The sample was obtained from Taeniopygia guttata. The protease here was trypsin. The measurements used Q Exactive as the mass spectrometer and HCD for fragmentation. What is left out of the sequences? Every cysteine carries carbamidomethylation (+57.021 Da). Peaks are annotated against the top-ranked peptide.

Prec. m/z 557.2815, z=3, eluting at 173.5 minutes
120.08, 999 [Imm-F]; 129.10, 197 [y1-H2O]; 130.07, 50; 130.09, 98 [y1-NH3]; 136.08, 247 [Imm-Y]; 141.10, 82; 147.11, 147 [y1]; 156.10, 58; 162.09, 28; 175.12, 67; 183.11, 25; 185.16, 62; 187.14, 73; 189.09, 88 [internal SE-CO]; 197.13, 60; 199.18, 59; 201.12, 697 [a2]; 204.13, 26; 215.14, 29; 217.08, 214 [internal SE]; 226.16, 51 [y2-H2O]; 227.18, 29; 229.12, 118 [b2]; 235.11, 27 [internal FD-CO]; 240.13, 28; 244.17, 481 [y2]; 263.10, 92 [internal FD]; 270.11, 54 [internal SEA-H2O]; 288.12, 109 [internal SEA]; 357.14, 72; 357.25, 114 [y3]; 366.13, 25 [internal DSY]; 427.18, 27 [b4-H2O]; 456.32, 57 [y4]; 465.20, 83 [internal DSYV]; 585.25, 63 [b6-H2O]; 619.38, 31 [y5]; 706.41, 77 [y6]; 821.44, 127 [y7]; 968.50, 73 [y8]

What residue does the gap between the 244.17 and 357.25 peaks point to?
gap=113.08; residue=leucine or isoleucine (L/I); residue mass=113.08

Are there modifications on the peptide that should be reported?
No.

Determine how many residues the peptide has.
Residues: 15.

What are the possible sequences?
DISEASVFDSYVLPK
Posterior probability: 0.99
Alternative assignments: n/a

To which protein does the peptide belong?
40S ribosomal protein S26 (RPS26, A0A674HBG4), residues 123 to 137; the same sequence is also encoded elsewhere (other genes: 2).